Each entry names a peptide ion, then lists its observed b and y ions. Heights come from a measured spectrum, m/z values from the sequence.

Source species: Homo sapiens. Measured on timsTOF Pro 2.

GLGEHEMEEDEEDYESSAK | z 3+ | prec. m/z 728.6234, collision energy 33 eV
- 392.214 485 "y4"
- 442.184 621 "b8^2"
- 464.698 432 "y8^2"
- 506.706 689 "b9^2"
- 521.257 250 "y5"
- 564.219 833 "b10^2"
- 586.733 856 "y10^2"
- 623.278 417 "b6"
- 628.740 674 "b11^2"
- 684.320 856 "y6"
- 693.262 682 "b12^2"
- 750.775 485 "b13^2"
- 754.319 500 "b7"
- 781.296 83 "y13^2"
- 799.347 932 "y7"
- 883.361 1000 "b8"
- 928.389 871 "y8"
- 1007.379 697 "y17^2"
- 1012.404 295 "b9"
- 1057.432 470 "y9"
- 1127.431 394 "b10"
- 1172.459 311 "y10"
- 1256.474 568 "b11"
- 1430.544 614 "y12"
- 1500.543 303 "b13"

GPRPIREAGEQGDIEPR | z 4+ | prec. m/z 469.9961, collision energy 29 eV
- 272.172 685 "y2"
- 311.183 36 "b3"
- 315.166 243 "y5^2"
- 339.214 243 "b6^2"
- 401.214 735 "y3"
- 403.735 225 "b7^2"
- 439.254 323 "b8^2"
- 467.764 522 "b9^2"
- 514.298 261 "y4"
- 521.319 130 "b5"
- 532.286 982 "b10^2"
- 596.315 330 "b11^2"
- 624.826 1000 "b12^2"
- 629.325 757 "y5"
- 677.421 232 "b6"
- 682.339 757 "b13^2"
- 686.347 558 "y6"
- 738.881 337 "b14^2"
- 803.403 420 "b15^2"
- 806.463 199 "b7"
- 910.474 377 "y16^2"

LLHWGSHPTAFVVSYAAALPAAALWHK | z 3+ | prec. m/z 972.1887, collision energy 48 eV
- 364.234 409 "b3"
- 447.253 517 "y8^2"
- 470.251 399 "y3"
- 550.314 212 "b4"
- 607.335 266 "b5"
- 624.320 522 "b11^2"
- 654.372 527 "y5"
- 673.854 251 "b12^2"
- 691.883 286 "y13^2"
- 694.367 54 "b6"
- 723.388 1000 "b13^2"
- 725.409 251 "y6"
- 735.399 310 "y14^2"
- 766.904 764 "b14^2"
- 796.446 320 "y7"
- 831.426 187 "b7"
- 848.436 335 "b15^2"
- 883.954 360 "b16^2"
- 893.499 335 "y8"
- 919.473 335 "b17^2"
- 954.991 542 "b18^2"
- 1006.583 276 "y9"
- 1011.533 438 "b19^2"
- 1077.620 266 "y10"
- 1148.657 325 "y11"
- 1219.695 103 "y12"
- 1247.632 345 "b11"
- 1346.700 296 "b12"
- 1382.758 369 "y13"
- 1445.769 182 "b13"
- 1469.790 187 "y14"

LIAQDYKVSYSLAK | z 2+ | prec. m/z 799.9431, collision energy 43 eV
- 331.234 772 "y3"
- 418.266 211 "y4"
- 426.271 500 "b4"
- 541.298 702 "b5"
- 581.329 456 "y5"
- 668.361 500 "y6"
- 767.430 482 "y7"
- 832.456 219 "b7"
- 895.525 324 "y8"
- 931.525 386 "b8"
- 1018.557 570 "b9"
- 1058.588 96 "y9"
- 1173.615 1000 "y10"
- 1181.620 351 "b10"
- 1301.674 640 "y11"
- 1372.711 421 "y12"
- 1452.773 342 "b13"

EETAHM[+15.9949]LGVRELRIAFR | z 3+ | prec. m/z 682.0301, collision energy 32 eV
- 259.092 192 "b2"
- 360.140 217 "b3"
- 431.177 144 "b4"
- 635.298 140 "b11^2"
- 807.456 1000 "y13^2"
- 842.975 293 "y14^2"
- 893.499 140 "y15^2"
- 958.020 118 "y16^2"

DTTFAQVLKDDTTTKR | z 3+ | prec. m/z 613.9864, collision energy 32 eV
- 318.130 489 "b3"
- 404.262 438 "y3"
- 505.309 693 "y4"
- 588.833 949 "y10^2"
- 606.357 628 "y5"
- 652.862 774 "y11^2"
- 664.294 314 "b6"
- 688.381 1000 "y12^2"
- 718.849 66 "b13^2"
- 721.384 599 "y6"
- 761.915 891 "y13^2"
- 763.362 431 "b7"
- 812.439 387 "y14^2"
- 836.411 767 "y7"
- 876.446 88 "b8"
- 964.506 489 "y8"
- 1077.590 387 "y9"
- 1119.568 314 "b10"
- 1176.658 285 "y10"
- 1234.595 212 "b11"

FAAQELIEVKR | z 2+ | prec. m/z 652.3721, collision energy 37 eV
- 531.325 513 "y4"
- 547.251 607 "b5"
- 644.409 376 "y5"
- 757.493 1000 "y6"
- 773.419 735 "b7"
- 886.536 897 "y7"
- 1014.594 77 "y8"
- 1085.631 325 "y9"

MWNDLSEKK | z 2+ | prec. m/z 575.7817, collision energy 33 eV
- 318.127 415 "b2"
- 547.197 375 "b4"
- 604.366 424 "y5"
- 719.393 200 "y6"
- 833.436 1000 "y7"
- 876.356 356 "b7"
- 1019.516 132 "y8"

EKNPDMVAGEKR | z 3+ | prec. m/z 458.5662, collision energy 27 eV
- 303.214 464 "y2"
- 372.188 777 "b3"
- 489.278 741 "y4"
- 501.755 723 "y9^2"
- 558.777 589 "y10^2"
- 560.315 1000 "y5"
- 584.267 625 "b5"
- 659.383 679 "y6"
- 715.308 857 "b6"
- 790.424 536 "y7"
- 905.451 447 "y8"
- 1002.504 544 "y9"
- 1116.547 652 "y10"

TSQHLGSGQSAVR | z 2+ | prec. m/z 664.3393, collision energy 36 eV
- 274.187 256 "y2"
- 454.204 644 "b4"
- 567.289 406 "b5"
- 704.369 431 "y7"
- 711.342 300 "b7"
- 761.390 1000 "y8"
- 874.474 300 "y9"
- 1011.533 81 "y10"
- 1153.560 131 "b12"

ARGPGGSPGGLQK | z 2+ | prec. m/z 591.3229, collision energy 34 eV
- 275.171 388 "y2"
- 583.295 252 "b7"
- 599.351 1000 "y6"
- 794.390 347 "b10"
- 800.426 435 "y9"
- 907.474 490 "b11"
- 954.500 197 "y11"

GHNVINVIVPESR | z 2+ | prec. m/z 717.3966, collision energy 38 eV
- 309.131 622 "b3"
- 408.199 639 "b4"
- 488.246 563 "y4"
- 521.283 807 "b5"
- 587.315 437 "y5"
- 700.399 1000 "y6"
- 734.394 555 "b7"
- 847.478 84 "b8"
- 913.510 639 "y8"
- 946.547 344 "b9"
- 1026.594 697 "y9"
- 1125.663 513 "y10"
- 1239.706 294 "y11"